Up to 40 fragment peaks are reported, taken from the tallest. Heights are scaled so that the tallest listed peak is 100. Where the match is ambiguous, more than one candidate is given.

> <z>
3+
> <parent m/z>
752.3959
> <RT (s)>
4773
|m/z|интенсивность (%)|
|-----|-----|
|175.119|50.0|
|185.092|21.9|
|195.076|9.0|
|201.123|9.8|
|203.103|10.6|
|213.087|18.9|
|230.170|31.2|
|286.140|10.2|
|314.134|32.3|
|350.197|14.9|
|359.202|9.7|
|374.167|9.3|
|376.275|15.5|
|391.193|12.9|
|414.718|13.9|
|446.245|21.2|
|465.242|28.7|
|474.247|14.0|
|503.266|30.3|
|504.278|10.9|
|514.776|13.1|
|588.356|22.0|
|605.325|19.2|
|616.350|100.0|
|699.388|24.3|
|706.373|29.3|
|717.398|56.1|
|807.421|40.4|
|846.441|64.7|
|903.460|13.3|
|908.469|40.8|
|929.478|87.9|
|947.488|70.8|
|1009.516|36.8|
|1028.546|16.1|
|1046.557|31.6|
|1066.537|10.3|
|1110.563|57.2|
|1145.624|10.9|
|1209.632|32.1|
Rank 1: [TMT6plex]-TDGITETVVTTTTTTITDR
Conf.: 0.99
Close rivals: none close
PTMs: a TMT 6/10/11-plex tag on the N-terminus
Molecular formula: C91[13C]4H164N23[15N]O38
Calculated mass: 2254.1743 Da
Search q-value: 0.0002
Protein match: Muscle-specific protein 300 kDa, isoform G (Msp300, M9MRJ4)
Protein positions: 9114-9132
Measured neutral mass: 2254.166 Da
Order not shown by the fragments: T1-D2, T17-D18
Peak assignments: y1 (175.119); internal TT-H2O (185.092); internal TV (201.123); internal TT (203.103); whole tag (230.170); internal DGI (286.140); y3-NH3 (374.167); y3 (391.193); b2 (446.245); b3 (503.266); y4 (504.278); a4 (588.356); y5 (605.325); b4 (616.350); b5-H2O (699.388); y6 (706.373); b5 (717.398); y7 (807.421); b6 (846.441); y8 (908.469); b7-H2O (929.478); b7 (947.488); y9 (1009.516); b8-H2O (1028.546); b8 (1046.557); y10 (1110.563); b9 (1145.624); y11 (1209.632)

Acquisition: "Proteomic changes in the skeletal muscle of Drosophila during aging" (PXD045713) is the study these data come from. Material from Drosophila melanogaster was analysed. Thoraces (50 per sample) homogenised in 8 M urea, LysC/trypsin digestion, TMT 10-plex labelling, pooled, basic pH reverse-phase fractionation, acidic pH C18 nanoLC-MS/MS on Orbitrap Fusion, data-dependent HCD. Sample conditions: run type: fraction series; strain: w1118; material: thorax (skeletal muscle), male; mixed conditions: age 1 week and 8 weeks; fraction: 12. Digestion of the proteins employed trypsin. The mass spectrometer used was Orbitrap Fusion, with HCD as the fragmentation method.